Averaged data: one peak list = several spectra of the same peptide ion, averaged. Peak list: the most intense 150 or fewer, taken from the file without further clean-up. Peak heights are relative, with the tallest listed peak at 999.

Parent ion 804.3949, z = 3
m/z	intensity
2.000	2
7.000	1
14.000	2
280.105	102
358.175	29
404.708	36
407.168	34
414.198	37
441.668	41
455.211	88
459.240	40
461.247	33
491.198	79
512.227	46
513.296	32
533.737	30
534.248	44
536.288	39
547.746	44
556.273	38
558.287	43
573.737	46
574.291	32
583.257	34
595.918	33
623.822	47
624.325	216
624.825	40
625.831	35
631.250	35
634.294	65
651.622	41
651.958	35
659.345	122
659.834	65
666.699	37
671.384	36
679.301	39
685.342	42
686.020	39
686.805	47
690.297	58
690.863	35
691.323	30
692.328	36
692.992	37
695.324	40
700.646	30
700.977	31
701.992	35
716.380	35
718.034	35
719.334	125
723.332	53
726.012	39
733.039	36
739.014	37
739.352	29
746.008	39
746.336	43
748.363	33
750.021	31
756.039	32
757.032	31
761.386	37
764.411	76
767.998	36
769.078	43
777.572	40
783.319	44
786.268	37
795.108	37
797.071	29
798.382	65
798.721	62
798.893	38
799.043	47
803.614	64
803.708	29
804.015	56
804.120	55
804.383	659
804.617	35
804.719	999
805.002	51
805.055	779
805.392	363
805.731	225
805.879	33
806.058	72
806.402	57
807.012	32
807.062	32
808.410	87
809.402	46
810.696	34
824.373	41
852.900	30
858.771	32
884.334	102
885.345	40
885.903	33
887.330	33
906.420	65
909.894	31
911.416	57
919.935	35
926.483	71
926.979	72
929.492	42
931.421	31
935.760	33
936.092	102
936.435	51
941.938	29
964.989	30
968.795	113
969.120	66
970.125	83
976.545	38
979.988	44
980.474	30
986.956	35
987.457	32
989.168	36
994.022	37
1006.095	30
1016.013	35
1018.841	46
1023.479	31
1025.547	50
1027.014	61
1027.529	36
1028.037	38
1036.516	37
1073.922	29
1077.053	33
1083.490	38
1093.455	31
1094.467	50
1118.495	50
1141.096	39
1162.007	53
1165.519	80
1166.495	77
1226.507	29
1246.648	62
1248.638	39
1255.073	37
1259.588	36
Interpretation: VPEEGPC(cam)DPIAPLDLPHSLHAF (90%)
Mods: carbamidomethylation on C7; Monoisotopic mass: 2410.1627 Da; Matched intensity: 42%; Backbone bonds with an ion: 10 of 21; Residues the ladder does not order: V1-P2, P6-D8, P9-I10, P12-L13, P16-H17, S18-F22
Peak identities:
404.708: y7++
455.211: b4+
461.247: y8++
512.227: b5+
556.273: y5-H2O+
574.291: y5+
623.822: y11++
659.345: y12++
739.014: y20+++
739.352: y20+++ M+1
764.411: y14++
798.382: prec-H2O+++
798.721: prec-H2O+++ M+1
799.043: prec-H2O+++ M+2
804.383: prec+++
804.719: prec+++ M+1
805.055: prec+++ M+2
805.392: prec+++ M+3
808.410: y7+
809.402: y7+ M+1
884.334: b8+
885.345: b8+ M+1
1036.516: y9+
1094.467: b10+
1165.519: b11+
1246.648: y11+

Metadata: Source organism: Zea mays. Peptides were fragmented with CID.